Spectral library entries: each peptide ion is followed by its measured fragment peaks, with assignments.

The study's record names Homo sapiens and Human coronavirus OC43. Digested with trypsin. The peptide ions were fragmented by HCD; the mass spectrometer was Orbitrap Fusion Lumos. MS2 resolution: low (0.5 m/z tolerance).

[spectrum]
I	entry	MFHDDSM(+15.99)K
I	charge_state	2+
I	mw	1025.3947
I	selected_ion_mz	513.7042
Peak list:
104.0 : 12
110.1 : 42 <Imm-H>
120.1 : 34 <Imm-F>
128.9 : 23
147.0 : 16 <y1>
173.1 : 12
240.2 : 20
251.1 : 51 <a2>
252.1 : 16
258.2 : 20
317.0 : 13
334.0 : 12
342.6 : 44
365.1 : 17
368.2 : 18
374.9 : 100 <y6 2+>
400.9 : 13
407.3 : 11
416.1 : 57 <b3>
443.5 : 13
448.2 : 36 <y7 2+>
456.1 : 18
457.6 : 39
461.9 : 11
464.6 : 21
477.0 : 12
481.6 : 28
496.1 : 15 <y4>
496.8 : 12
504.4 : 15
505.2 : 11
547.2 : 11
611.2 : 26 <y5>
616.1 : 12
646.2 : 28 <b5>
684.1 : 14
748.2 : 26 <y6>
752.4 : 13
776.4 : 14
831.3 : 15
Estimated probability: 99%

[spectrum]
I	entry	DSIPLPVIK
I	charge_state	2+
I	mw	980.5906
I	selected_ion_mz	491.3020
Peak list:
120.1 : 4
121.0 : 2
129.1 : 2 <y1-H2O>
130.1 : 3 <y1-NH3>
147.1 : 3 <y1>
169.0 : 4
175.1 : 6 <a2>
183.1 : 8
184.0 : 2
185.1 : 6 <b2-H2O>
197.1 : 7
202.1 : 2
203.1 : 10 <b2>
211.2 : 9
229.2 : 2
260.2 : 8 <y2>
270.2 : 5
288.2 : 2 <a3>
298.1 : 17 <b3-H2O>
299.1 : 2
308.2 : 5
310.2 : 12
311.1 : 2
328.2 : 2
333.8 : 25 <y6 2+>
379.3 : 4
390.3 : 2 <y7 2+>
407.3 : 16
408.3 : 2
455.5 : 2
456.3 : 60 <y4>
457.3 : 11 <y4 M+1>
473.2 : 2
520.3 : 12
521.4 : 2
569.5 : 7 <y5>
665.7 : 2
666.3 : 100 <y6>
667.4 : 29 <y6 M+1>
779.4 : 3
Estimated probability: 99%

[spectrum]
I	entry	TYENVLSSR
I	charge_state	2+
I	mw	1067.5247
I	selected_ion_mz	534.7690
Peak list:
110.0 : 7
129.2 : 6
136.0 : 11 <Imm-Y>
147.1 : 6
175.2 : 8 <y1>
183.1 : 5
185.1 : 9
197.1 : 4
199.2 : 14
227.1 : 7
237.2 : 90 <a2>
238.1 : 12
244.1 : 5 <y2-H2O>
245.1 : 5
265.2 : 27 <b2>
284.2 : 7
293.1 : 5
332.0 : 6
349.2 : 17 <y3>
359.3 : 5
394.1 : 6 <b3>
445.1 : 4
462.2 : 35 <y4>
463.2 : 6 <y4 M+1>
478.2 : 10
517.3 : 15
525.7 : 9 <p-H2O 2+>
526.4 : 5
557.2 : 5
561.2 : 14 <y5>
589.2 : 15 <b5-H2O>
607.4 : 5 <b5>
658.2 : 5
675.3 : 41 <y6>
676.4 : 7 <y6 M+1>
786.2 : 5
787.2 : 8
804.6 : 100 <y7>
842.4 : 13
967.5 : 5 <y8>
Estimated probability: 99%

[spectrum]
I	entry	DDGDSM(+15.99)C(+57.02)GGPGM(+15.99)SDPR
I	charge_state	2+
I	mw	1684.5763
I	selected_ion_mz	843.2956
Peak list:
175.1 : 5 <y1>
212.1 : 4
231.1 : 5 <b2>
260.2 : 4
272.2 : 100 <y2>
273.2 : 7
325.5 : 7
373.1 : 5
454.3 : 12
471.2 : 43
472.1 : 6
474.2 : 4 <y4>
504.2 : 8
527.2 : 6
555.1 : 4
558.3 : 41
584.2 : 7
598.5 : 6
601.0 : 4
618.9 : 5
621.2 : 5 <y5>
651.3 : 4
669.2 : 6
673.4 : 9
680.1 : 4
697.2 : 17
711.2 : 8
768.3 : 7
772.3 : 4
775.2 : 20 <y7>
778.0 : 5
779.1 : 7 <b7-H2O>
825.4 : 28
826.7 : 4
832.1 : 14 <y8>
889.3 : 27 <y9>
890.3 : 4 <y9 M+1>
985.4 : 10
1049.3 : 17 <y10>
1050.3 : 7 <y10 M+1>
Estimated probability: 99%